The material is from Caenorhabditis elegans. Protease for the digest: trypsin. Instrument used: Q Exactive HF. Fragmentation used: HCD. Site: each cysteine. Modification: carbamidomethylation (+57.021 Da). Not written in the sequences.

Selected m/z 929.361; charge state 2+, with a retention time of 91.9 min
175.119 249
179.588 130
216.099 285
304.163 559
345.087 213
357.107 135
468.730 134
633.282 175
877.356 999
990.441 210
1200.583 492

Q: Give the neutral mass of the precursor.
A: 1856.707 Da. Working: subtract the proton mass 1.00728 from the m/z, then multiply by 2.

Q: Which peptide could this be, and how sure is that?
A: SQCDS[+79.9663]PLIEDVDDER, 98%

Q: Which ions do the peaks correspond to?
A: y1 at 175.119, b2 at 216.099, y2 at 304.163, y5 at 633.282, y7 at 877.356, y8 at 990.441, y10 at 1200.583

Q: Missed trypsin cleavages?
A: Count: 0.

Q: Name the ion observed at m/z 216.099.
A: m/z: 216.099 | Ion: b2 | Description: the first 2 residues (SQ), charge 1+

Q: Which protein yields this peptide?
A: Resistance to inhibitors of cholinesterase protein 19 (ric-19, P91124), residues 329 to 343.

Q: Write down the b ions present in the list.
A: b2.